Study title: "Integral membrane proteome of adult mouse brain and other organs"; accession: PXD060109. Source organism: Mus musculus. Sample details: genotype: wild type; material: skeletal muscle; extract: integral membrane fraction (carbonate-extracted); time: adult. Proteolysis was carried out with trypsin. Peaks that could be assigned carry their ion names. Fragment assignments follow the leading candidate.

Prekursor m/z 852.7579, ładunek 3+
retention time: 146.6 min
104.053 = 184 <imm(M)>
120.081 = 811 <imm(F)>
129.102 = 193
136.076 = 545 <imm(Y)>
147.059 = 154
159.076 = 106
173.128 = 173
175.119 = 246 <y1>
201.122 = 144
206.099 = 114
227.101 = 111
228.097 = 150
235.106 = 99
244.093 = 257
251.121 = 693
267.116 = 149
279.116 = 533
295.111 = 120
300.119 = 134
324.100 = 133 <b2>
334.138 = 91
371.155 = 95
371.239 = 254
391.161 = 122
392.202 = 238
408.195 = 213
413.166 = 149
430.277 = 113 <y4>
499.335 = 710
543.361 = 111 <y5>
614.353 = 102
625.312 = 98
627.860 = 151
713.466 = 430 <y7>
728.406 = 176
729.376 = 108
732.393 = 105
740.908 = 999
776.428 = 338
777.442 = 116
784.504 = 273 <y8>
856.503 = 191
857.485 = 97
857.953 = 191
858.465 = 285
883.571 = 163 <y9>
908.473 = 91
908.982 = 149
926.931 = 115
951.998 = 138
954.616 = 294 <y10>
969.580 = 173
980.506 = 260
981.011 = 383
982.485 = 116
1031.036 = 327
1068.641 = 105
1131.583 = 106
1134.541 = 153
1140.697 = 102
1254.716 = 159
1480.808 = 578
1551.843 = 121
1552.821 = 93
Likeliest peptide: YC(cam)MFNDDIQGTASVAVAGILAALR [90%]
Molecular formula: C111H178N30O35S2
Theoretical neutral mass: 2555.2512 Da
Error: +0.3 ppm
Intensity explained: 23%
Source protein: NADP-dependent malic enzyme, mitochondrial (Me3, Q8BMF3)
Taxon: Mus musculus
Measured neutral mass: 2555.252 Da
Order not fixed by the main ion series: Y1-C2, M3-V14, G18-I19, A21-L23